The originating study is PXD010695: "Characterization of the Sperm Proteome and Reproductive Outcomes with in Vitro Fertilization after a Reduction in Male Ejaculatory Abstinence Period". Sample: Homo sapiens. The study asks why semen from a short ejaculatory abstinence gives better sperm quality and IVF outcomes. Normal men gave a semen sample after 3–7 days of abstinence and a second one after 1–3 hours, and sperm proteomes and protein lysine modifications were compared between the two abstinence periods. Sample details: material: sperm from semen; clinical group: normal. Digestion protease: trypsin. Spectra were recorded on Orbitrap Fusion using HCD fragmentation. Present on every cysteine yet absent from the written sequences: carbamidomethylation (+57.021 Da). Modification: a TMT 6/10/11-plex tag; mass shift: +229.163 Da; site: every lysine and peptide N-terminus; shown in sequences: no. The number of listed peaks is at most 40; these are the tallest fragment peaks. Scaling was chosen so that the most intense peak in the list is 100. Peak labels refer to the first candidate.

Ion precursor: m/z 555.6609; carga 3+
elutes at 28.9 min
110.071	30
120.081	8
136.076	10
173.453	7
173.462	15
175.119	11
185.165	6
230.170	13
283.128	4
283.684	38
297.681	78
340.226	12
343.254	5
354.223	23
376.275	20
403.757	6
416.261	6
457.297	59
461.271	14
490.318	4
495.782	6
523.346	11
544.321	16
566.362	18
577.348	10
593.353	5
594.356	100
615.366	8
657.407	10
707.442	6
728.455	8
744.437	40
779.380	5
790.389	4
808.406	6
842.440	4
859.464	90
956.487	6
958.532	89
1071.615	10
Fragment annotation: 175.119 -> y1 +R, 416.261 -> y3 +QL, 544.321 -> y4 +Q, 657.407 -> y5 +L, 744.437 -> y6 +S, 859.464 -> y7 +D, 958.532 -> y8 +V, 1071.615 -> y9 +L, 343.254 -> b1 +L, 457.297 -> b2 +N, 594.356 -> b3 +H, 297.681 -> b3²⁺, 707.442 -> b4 +L, 354.223 -> b4²⁺, 403.757 -> b5²⁺ +V, 461.271 -> b6²⁺ +D, 842.440 -> y7-NH3, 495.782 -> b7-H2O²⁺, 566.362 -> a3, 110.071 -> H immonium, 230.170 -> tag ion
First choice: LNHLVDSLQQLR, very strong
Modified residues: only the fixed ones | Chemical formula: C70[13C]4H126N21[15N]O21 | Precursor mass error: +2.2 ppm | Backbone bonds with an ion: 10 of 11 | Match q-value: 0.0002 | Protein match: Nuclear pore complex protein Nup214 (NUP214, P35658) | Position in protein: 875-886 | Taxon: Homo sapiens | Precursor neutral mass: 1663.961 Da | Order not shown by the fragments: Q10-L11